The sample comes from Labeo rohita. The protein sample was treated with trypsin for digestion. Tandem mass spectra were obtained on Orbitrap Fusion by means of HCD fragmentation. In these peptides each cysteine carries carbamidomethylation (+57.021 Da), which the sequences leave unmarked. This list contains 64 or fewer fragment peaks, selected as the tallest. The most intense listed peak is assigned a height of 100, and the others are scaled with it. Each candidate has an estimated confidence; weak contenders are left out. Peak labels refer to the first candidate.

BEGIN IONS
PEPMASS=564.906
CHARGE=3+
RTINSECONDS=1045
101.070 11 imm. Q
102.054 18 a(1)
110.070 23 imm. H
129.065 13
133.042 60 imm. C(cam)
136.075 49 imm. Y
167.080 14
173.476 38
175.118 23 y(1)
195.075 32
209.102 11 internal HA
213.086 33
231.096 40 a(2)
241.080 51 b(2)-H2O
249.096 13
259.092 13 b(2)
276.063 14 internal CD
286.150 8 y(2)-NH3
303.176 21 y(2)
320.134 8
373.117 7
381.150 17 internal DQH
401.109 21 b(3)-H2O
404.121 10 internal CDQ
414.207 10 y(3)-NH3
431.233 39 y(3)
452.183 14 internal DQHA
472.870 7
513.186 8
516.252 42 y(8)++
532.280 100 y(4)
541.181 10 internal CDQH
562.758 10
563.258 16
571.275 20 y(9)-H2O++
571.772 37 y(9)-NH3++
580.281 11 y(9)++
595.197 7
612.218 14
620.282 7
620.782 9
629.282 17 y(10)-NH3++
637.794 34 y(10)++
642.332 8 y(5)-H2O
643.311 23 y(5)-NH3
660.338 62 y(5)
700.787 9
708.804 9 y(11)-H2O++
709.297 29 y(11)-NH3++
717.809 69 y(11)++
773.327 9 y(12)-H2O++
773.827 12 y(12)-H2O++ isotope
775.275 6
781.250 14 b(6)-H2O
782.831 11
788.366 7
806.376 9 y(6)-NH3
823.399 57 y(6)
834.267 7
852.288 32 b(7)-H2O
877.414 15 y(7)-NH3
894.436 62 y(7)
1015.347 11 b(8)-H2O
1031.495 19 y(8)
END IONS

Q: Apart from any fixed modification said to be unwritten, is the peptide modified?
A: No, nothing to report.

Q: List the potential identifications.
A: EECDQHAYQTQQR (99%)

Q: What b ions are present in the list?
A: b2.

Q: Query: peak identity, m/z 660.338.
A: The m/z 660.338 peak is y(5), meaning the last 5 residues (QTQQR), charge 1+.

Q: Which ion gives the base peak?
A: That peak, m/z 532.280, is y(4): the last 4 residues (TQQR), charge 1+.